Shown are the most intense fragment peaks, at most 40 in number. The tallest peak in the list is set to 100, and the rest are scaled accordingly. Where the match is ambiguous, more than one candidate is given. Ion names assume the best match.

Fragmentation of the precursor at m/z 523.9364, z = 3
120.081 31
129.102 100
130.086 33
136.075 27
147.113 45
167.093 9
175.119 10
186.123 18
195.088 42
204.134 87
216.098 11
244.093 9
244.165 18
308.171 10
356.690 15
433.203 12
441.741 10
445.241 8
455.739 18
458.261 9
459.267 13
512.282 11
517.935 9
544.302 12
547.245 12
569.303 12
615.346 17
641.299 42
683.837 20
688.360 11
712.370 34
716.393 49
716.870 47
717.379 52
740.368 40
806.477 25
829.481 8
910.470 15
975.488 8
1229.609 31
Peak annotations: 147.113 (y1 +K) | 204.134 (y2 +G) | 433.203 (y5 +GGD) | 547.245 (y6 +N) | 975.488 (y10) | 688.360 (y13^2 +IMR) | 716.870 (y14^2 +G) | 195.088 (b2 +HG) | 308.171 (b3 +I) | 910.470 (b8) | 455.739 (b8^2) | 512.282 (b9^2 +I) | 569.303 (b10^2 +N) | 683.837 (b13^2 +GGD) | 129.102 (y1-H2O) | 130.086 (y1-NH3) | 186.123 (y2-H2O) | 167.093 (a2) | 517.935 (parent-H2O^3) | 120.081 (imm(F)) | 717.379 (y14^2 13C)
Sequence: HGIMRPAFINGGDGK
P(correct): 0.99
Modifications: none
Formula: C68H108N22O19S
Calculated monoisotopic mass: 1568.7882 Da
Precursor mass error: -0.5 ppm
Intensity explained: 61%
Bonds covered: 9 of 14
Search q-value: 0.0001
Species: Fervidobacterium pennivorans
Measured neutral mass: 1568.787 Da
Residues the ladder does not order: M4-R5, P6-F8, G11-D13

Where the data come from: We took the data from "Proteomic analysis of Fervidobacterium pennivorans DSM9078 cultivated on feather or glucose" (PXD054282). The biological material was derived from Fervidobacterium pennivorans DSM 9078. The protease here was trypsin. Acquisition was done on Orbitrap Exploris 480.